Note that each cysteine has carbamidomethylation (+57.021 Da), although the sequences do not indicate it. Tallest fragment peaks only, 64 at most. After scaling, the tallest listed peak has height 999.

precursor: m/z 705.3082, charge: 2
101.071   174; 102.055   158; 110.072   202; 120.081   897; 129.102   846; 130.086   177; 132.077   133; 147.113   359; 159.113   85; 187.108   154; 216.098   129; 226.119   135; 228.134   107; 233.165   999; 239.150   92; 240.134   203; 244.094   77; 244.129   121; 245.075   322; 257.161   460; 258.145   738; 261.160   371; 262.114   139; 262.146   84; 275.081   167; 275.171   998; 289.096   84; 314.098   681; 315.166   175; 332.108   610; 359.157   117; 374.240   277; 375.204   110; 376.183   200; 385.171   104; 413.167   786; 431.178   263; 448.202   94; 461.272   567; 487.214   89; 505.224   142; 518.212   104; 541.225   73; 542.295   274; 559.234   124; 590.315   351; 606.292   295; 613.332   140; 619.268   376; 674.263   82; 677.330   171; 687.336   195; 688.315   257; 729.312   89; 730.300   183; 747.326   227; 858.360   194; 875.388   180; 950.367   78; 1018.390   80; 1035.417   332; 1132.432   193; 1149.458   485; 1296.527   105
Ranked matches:
  IFNCQQNENDK, probability 99%
Precursor error: -1.6 ppm; Bond coverage: 9 of 10; Species: Saccharomyces cerevisiae; Observed mass: 1408.602 Da; Stretches of unproven order: N9-D10
Fragment ions:
147.113  y1
376.183  y3
505.224  y4
619.268  y5
747.326  y6
875.388  y7
1035.417  y8
518.212  y8²⁺
1149.458  y9
1296.527  y10
261.160  b2
375.204  b3
129.102  y1-H2O
130.086  y1-NH3
244.129  y2-H2O
359.157  y3-NH3
487.214  y4-H2O
729.312  y6-H2O
730.300  y6-NH3
858.360  y7-NH3
1018.390  y8-NH3
1132.432  y9-NH3
233.165  a2
101.071  imm. Q
102.055  imm. E
120.081  imm. F

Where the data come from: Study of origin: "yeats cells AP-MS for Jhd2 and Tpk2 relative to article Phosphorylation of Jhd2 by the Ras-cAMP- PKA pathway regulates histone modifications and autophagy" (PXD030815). Taxonomy: Saccharomyces cerevisiae. The protease here was trypsin. The spectra come from Q Exactive HF, and fragmentation was by HCD.